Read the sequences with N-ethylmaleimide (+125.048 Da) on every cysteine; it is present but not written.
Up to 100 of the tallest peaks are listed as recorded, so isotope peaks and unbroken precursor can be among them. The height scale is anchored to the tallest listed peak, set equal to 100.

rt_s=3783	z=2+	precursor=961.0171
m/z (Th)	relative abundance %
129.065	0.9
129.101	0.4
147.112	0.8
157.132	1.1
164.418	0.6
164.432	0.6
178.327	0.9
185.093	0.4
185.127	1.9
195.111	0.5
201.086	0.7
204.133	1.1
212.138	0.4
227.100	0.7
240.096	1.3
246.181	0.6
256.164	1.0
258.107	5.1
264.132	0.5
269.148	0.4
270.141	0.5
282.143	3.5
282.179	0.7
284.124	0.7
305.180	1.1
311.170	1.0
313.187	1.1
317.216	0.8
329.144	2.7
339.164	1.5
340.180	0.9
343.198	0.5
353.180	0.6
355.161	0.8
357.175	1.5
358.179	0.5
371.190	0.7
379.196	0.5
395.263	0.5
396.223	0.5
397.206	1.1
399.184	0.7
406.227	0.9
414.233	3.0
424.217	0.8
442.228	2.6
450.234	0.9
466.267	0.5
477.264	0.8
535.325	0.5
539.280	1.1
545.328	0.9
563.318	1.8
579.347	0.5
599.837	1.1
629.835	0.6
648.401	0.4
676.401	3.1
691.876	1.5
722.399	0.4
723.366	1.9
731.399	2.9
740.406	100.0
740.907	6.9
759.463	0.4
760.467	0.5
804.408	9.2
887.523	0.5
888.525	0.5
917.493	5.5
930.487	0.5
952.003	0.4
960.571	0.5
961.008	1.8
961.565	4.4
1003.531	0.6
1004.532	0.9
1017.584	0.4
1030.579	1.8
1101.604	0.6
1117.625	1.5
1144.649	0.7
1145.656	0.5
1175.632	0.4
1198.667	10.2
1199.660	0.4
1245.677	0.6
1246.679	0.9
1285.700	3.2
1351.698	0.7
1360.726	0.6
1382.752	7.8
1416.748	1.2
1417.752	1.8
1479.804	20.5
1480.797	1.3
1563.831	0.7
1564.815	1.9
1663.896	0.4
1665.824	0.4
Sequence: ALAGEPPSPAILPTEATTGK (prob. 0.99)
Precursor mass error: -0.4 ppm | Share of listed intensity explained: 84% | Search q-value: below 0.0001 | Observed mass: 1920.020 Da | Specificity: one end was not made by the enzyme | Residues whose order the peaks leave open: A1-L2, P13-E15
Peaks accounted for:
129.065,internal AG
129.101,y1-H2O
147.112,y1
157.132,a2
185.093,internal PS
185.127,b2
195.111,internal PP
201.086,internal EA
204.133,y2
227.100,internal EP
240.096,internal AGE-H2O
256.164,b3
258.107,internal AGE
264.132,internal PPS-H2O
282.143,internal PPS
282.179,internal PAI
284.124,internal GEP
305.180,y3
313.187,b4
353.180,internal PSPA
355.161,internal AGEP
371.190,internal LAGE
379.196,internal PPSP
395.263,internal PAIL
399.184,internal PTEA
406.227,y4
414.233,a5
424.217,b5-H2O
442.228,b5
450.234,internal PPSPA
466.267,internal PSPAI
477.264,y5
539.280,b6
563.318,internal PPSPAI
579.347,internal PSPAIL
599.837,y12²⁺
691.876,y14²⁺
723.366,b8
731.399,y15-H2O²⁺
740.406,y15²⁺
740.907,y15²⁺ iso1
804.408,y8
917.493,y9
952.003,p-H2O²⁺
1004.532,b11
1030.579,y10
1101.604,y11
1117.625,b12
1198.667,y12
1199.660,y12 iso1
1285.700,y13
1382.752,y14
1479.804,y15
1480.797,y15 iso1

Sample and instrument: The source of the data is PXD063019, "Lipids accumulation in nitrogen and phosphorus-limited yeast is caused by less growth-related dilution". Organisms in this study: Yarrowia lipolytica and Rhodotorula toruloides. Sample details: strain: IFO0880; material: cells; method: label-free data-dependent acquisition, Orbitrap Fusion Lumos. Protease: trypsin. Dissociation method: HCD.